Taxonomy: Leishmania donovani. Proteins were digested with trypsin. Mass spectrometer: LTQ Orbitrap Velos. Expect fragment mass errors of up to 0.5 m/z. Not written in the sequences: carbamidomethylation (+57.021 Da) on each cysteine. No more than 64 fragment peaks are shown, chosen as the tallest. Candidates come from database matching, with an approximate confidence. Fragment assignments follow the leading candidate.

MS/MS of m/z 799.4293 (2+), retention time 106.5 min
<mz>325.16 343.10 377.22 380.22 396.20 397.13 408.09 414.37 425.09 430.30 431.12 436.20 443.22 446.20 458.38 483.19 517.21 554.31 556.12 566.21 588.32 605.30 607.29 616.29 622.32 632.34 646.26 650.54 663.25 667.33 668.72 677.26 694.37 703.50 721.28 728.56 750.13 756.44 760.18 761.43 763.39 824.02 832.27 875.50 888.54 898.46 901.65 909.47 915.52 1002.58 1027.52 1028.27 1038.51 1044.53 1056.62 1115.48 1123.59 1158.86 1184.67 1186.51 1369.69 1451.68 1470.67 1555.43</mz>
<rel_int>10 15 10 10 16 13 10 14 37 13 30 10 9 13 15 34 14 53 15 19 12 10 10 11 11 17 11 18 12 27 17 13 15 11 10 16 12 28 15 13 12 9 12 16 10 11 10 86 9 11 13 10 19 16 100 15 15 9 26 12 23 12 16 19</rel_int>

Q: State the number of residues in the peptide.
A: 14 residues long.

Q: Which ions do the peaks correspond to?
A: 483.19 y4, 554.31 y5, 667.33 y6, 909.47 y8, 1056.62 y9, 1184.67 y10, 1369.69 y12, 750.13 y13^2, 343.10 b3, 1044.53 b9, 1115.48 b10, 1186.51 b11, 1451.68 b13, 1038.51 y9-H2O, 325.16 b3-H2O, 396.20 b4-H2O, 1027.52 b9-NH3

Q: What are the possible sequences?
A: {"VENAQFLEIAAQHK": "high"}